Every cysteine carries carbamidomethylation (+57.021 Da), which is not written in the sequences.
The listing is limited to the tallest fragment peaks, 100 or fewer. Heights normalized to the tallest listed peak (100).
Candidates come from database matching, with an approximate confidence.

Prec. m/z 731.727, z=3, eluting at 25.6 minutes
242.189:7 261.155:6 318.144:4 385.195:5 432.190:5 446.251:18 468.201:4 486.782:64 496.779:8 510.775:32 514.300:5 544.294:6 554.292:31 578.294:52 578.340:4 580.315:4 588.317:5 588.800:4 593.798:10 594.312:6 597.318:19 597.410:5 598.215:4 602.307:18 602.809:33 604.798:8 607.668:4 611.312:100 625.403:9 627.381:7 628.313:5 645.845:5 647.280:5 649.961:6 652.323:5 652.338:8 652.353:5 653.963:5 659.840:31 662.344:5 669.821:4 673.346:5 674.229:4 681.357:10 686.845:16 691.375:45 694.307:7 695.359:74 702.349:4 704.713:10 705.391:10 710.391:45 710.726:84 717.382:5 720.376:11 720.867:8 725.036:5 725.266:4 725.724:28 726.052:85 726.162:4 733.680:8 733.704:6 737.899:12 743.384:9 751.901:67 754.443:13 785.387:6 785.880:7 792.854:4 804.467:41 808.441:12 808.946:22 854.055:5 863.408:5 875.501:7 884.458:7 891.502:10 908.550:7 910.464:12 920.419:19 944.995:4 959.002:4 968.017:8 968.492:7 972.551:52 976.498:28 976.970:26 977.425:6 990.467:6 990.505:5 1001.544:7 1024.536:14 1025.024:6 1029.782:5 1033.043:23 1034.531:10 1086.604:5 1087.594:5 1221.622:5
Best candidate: KIGQVVEHESNPAILGM(ox)INK
Probability correct: 50%
Alternative assignments: KLGQVVEHESNPAILGM(ox)INK (50%)
Explained peaks, assuming the first: 261.155: y2, 578.294: y5, 691.375: y6, 804.467: y7, 875.501: y8, 972.551: y9, 486.782: y9++, 1086.604: y10, 720.376: y13++, 976.498: y18++, 1033.043: y19++, 242.189: b2, 625.403: b6, 754.443: b7, 891.502: b8, 446.251: b8++, 510.775: b9++, 554.292: b10++, 1221.622: b11, 611.312: b11++, 659.840: b12++, 695.359: b13++, 751.901: b14++, 808.441: b15++, 910.464: b17++, 514.300: y5-CH4SO, 627.381: y6-CH4SO, 908.550: y9-CH4SO, 1024.536: y19-NH3++, 602.307: b11-H2O++, 686.845: b13-NH3++, 743.384: b14-NH3++, 597.410: a6, 710.391: prec-CH4SO+++, 725.724: prec-H2O+++, 726.052: prec-NH3+++, 432.190: internal GM(ox)IN, 710.726: prec-CH4SO+++ isotope, 808.946: b15++ isotope

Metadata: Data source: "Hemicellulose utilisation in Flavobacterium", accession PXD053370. The sample was obtained from Flavobacterium sp. F52. Experimental condition: strain: DSM2064 (UW101); material: whole cells; medium: minimal A medium with glucose. Proteins were digested with trypsin. Which instrument? Orbitrap Fusion.